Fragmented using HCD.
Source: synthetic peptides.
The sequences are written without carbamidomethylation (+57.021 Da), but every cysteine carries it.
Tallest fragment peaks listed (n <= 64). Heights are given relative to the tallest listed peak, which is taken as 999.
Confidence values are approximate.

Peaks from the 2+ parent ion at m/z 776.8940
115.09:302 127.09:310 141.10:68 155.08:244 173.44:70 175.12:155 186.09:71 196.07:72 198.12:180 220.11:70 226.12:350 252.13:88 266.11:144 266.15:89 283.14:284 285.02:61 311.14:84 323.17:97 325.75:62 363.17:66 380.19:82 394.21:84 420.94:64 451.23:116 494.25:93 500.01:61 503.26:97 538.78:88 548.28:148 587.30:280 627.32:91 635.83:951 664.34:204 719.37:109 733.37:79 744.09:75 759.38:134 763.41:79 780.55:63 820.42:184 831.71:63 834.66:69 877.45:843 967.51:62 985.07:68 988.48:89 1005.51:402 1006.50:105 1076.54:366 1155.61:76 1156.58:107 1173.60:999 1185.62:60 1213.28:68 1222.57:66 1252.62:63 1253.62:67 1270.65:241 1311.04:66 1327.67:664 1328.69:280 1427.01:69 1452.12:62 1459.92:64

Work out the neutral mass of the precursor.
Computed: 1551.773 Da. Method: (m/z − 1.00728) × 2.

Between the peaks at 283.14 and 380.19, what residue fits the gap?
They sit 97.05 apart, and that matches proline (P) (residue mass 97.05).

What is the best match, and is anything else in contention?
PQGPPAQGGSKSQSAR (0.99)

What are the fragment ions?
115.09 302 n/a
127.09 310 internal GP-CO
141.10 68 n/a
155.08 244 internal GP
173.44 70 n/a
175.12 155 y1
186.09 71 internal QG
196.07 72 n/a
198.12 180 a2
220.11 70 n/a
226.12 350 b2
252.13 88 internal GPP
266.11 144 b3-NH3
266.15 89 internal PPA
283.14 284 b3
285.02 61 n/a
311.14 84 n/a
323.17 97 internal GPPA
325.75 62 n/a
363.17 66 b4-NH3
380.19 82 b4
394.21 84 internal PPAQ
420.94 64 n/a
451.23 116 internal PPAQG
494.25 93 b11-H2O++
500.01 61 n/a
503.26 97 b11++
538.78 88 y11++
548.28 148 b6
587.30 280 y12++
627.32 91 y13-NH3++
635.83 951 y13++
664.34 204 y14++
719.37 109 y15-H2O++
733.37 79 b8
744.09 75 n/a
759.38 134 n/a
763.41 79 y7
780.55 63 n/a
820.42 184 y8
831.71 63 n/a
834.66 69 n/a
877.45 843 y9
967.51 62 n/a
985.07 68 n/a
988.48 89 b11-NH3
1005.51 402 b11
1006.50 105 n/a
1076.54 366 y11
1155.61 76 y12-H2O
1156.58 107 y12-NH3
1173.60 999 y12
1185.62 60 n/a
1213.28 68 n/a
1222.57 66 n/a
1252.62 63 y13-H2O
1253.62 67 y13-NH3
1270.65 241 y13
1311.04 66 n/a
1327.67 664 y14
1328.69 280 n/a
1427.01 69 n/a
1452.12 62 n/a
1459.92 64 n/a

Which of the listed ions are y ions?
y1, y7, y8, y9, y11, y12, y13 and y14.

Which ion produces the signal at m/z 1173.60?
The signal at m/z 1173.60 is annotated y12: the last 12 residues (PAQGGSKSQSAR), charge 1+.

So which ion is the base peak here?
m/z 1173.60: y12, the last 12 residues (PAQGGSKSQSAR), charge 1+.